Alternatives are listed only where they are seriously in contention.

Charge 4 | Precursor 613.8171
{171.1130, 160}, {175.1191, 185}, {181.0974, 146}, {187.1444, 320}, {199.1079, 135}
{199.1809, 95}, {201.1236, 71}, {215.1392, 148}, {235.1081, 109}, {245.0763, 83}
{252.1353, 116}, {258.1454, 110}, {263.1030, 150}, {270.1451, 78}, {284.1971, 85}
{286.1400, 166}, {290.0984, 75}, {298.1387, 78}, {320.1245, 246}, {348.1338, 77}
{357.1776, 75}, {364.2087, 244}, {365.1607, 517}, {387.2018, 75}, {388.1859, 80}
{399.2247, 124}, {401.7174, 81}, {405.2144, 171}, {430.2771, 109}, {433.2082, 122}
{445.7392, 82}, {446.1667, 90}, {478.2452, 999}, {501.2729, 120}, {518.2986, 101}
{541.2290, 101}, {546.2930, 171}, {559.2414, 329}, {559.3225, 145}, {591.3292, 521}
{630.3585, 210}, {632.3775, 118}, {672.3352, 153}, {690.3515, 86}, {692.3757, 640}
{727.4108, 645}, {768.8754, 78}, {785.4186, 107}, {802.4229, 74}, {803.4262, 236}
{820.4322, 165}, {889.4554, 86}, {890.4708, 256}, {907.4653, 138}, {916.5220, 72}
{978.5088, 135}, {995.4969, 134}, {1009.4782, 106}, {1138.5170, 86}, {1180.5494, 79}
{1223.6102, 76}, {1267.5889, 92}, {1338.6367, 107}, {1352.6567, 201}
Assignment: FDGLLLSGLPTASSDASQTLISCR, confident
PTMs: none | Calculated monoisotopic mass: 2451.2315 Da | Precursor mass error: +3.2 ppm | Backbone bonds with an ion: 17 of 23 | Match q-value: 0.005 | Observed mass: 2451.239 Da
Interpreted peaks: 478.2452 y4; 692.3757 y6; 591.3292 y5; 365.1607 y3; 187.1444 int TL-CO; 320.1245 b3; 803.4262 b8; 175.1191 y1; 405.2144 a4; 546.2930 b5; 286.1400 int DGL; 820.4322 y7; 171.1130 int GL; 263.1030 b2; 215.1392 int TL; 181.0974 int PT-H2O; 907.4653 y8; 199.1079 int PT; 978.5088 y9; 399.2247 int DGLL; 433.2082 b4; 252.1353 int PTA-H2O; 258.1454 int LSG; 235.1081 a2; 1338.6367 y13; 785.4186 b8-H2O; 518.2986 a5; 1267.5889 y12; 889.4554 y8-H2O; 284.1971 int GLL; 401.7174 y7-H2O^2; 388.1859 int ASQT; 1180.5494 y11; 270.1451 int PTA; 768.8754 y15^2; 348.1338 y3-NH3; 290.0984 int SSD; 357.1776 int PTAS; 802.4229 y7-H2O; 916.5220 b9; 201.1236 int LS

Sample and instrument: Digestion enzyme: trypsin. The spectra were recorded with HCD fragmentation.